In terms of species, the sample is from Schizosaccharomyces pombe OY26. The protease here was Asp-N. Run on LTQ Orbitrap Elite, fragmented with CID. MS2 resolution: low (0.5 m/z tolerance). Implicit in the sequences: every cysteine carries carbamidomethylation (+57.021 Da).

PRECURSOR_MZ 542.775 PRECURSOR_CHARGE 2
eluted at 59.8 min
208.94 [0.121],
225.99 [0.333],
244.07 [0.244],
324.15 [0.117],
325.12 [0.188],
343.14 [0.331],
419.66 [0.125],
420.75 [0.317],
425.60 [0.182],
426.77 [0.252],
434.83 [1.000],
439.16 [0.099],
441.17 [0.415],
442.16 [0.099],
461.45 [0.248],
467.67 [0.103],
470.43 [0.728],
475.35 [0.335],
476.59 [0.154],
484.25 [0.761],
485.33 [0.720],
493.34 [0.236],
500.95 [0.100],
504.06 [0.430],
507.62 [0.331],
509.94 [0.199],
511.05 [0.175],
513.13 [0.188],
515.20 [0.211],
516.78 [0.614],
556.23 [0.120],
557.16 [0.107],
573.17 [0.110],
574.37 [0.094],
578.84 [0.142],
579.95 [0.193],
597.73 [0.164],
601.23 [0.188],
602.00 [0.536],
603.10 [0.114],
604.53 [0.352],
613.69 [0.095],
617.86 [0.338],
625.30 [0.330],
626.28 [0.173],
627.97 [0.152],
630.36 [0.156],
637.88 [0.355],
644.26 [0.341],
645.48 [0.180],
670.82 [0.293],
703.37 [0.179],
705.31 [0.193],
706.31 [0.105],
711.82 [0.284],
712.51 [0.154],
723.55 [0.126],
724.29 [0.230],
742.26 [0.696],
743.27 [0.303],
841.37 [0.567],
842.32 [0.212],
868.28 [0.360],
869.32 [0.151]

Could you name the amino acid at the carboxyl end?
Valine (V).

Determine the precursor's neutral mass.
First m/z − 1.00728, then × 2: 1083.535 Da.

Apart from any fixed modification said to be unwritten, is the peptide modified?
None.

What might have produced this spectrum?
{"DKVWDSHVV": "high"}

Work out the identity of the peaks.
434.83: b7^2, 742.26: y6, 841.37: y7, 441.17: y4, 868.28: b7, 644.26: b5, 225.99: b2-H2O, 343.14: b3, 743.27: y6 M+1, 244.07: b2, 724.29: y6-H2O, 842.32: y7 M+1, 325.12: b3-H2O, 869.32: b7 M+1, 556.23: y5, 442.16: y4 M+1

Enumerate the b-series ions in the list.
b2, b3, b5 and b7.

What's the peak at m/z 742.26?
The peak at m/z 742.26 belongs to y6, i.e. the last 6 residues (WDSHVV), charge 1+.

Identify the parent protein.
3-isopropylmalate dehydratase (leu2, O14289), residues 13 to 21.